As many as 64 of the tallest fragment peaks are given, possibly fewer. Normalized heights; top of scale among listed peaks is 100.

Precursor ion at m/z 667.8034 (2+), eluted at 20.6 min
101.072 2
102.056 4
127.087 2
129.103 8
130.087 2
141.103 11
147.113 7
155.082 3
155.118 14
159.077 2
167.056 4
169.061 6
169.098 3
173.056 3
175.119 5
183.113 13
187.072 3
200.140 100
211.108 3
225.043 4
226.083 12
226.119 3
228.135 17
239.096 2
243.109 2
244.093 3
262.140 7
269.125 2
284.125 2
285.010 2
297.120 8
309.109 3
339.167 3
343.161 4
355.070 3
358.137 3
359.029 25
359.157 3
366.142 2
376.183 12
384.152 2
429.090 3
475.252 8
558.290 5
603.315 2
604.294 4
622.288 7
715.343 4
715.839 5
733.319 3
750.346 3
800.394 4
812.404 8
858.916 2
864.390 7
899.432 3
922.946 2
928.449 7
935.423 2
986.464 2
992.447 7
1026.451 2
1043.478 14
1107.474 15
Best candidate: NIDGANQM[Oxidation]VNDK
Confidence: high
Mods: oxidation on M8; Monoisotopic mass: 1333.5932 Da; Intensity explained: 59%; Backbone bonds with an ion: 10 of 11; Protein's organism: Sparus aurata
What each peak is:
101.072	imm. Q
129.103	y1-H2O+
130.087	y1-NH3+
147.113	y1+
173.056	int DG
200.140	a2+
211.108	b2-NH3+
228.135	b2+
243.109	int NQ
244.093	int DGA
262.140	y2+
343.161	b3+
358.137	int DGAN
359.157	y3-NH3+
376.183	y3+
475.252	y4+
558.290	y5-CH4SO+
622.288	y5+
733.319	y6-NH3+
750.346	y6+
800.394	y7-CH4SO+
864.390	y7+
928.449	y9-CH4SO+
935.423	y8+
992.447	y9+
1043.478	y10-CH4SO+
1107.474	y10+

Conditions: The biological source of the sample is Sparus aurata. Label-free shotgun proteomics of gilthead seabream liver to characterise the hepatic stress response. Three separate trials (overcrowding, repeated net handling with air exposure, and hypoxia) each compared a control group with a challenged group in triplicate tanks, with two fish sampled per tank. Sample details: material: liver; trial: overcrowding; time: 54 days. The proteins underwent trypsin digestion. Measurements were performed with Q Exactive as the instrument.